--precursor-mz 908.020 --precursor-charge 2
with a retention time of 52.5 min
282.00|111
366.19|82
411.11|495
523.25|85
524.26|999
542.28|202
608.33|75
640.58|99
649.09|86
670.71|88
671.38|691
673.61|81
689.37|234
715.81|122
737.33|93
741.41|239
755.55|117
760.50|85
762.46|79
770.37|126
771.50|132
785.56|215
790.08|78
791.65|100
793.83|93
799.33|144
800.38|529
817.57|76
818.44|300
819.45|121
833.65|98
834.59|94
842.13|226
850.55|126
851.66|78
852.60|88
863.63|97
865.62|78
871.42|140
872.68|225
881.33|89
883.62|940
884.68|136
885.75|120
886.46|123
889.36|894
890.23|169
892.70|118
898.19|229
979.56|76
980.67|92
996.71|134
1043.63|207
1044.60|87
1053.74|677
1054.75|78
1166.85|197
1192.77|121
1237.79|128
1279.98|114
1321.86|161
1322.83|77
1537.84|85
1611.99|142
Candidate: FADSDLIGLPIRITVGK, 99%
Modifications: none
Molecular formula: C83H139N21O24
Calculated monoisotopic mass: 1814.0302 Da
Cleavages seen: 8 of 16
Residues whose order the peaks leave open: F1-D3, S4-D5, P10-I11, R12-V15, G16-K17
Marked peaks:
* 640.58 = y12^2
* 673.61 = y6
* 741.41 = y14^2
* 762.46 = b7
* 790.08 = y15-H2O^2
* 819.45 = b8
* 865.62 = y8-H2O
* 883.62 = y8
* 884.68 = y8 M+1
* 979.56 = y9-NH3
* 996.71 = y9
* 1053.74 = y10
* 1054.75 = y10 M+1
* 1166.85 = y11
* 1279.98 = y12
* 1611.99 = b15

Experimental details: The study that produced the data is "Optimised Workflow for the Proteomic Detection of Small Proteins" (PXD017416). The specimen is from Bacillus subtilis subsp. subtilis str. 168. Protein digestion was performed with trypsin. Spectra were acquired by CID fragmentation. Fragments were measured at unit resolution, so match them within 0.5 m/z.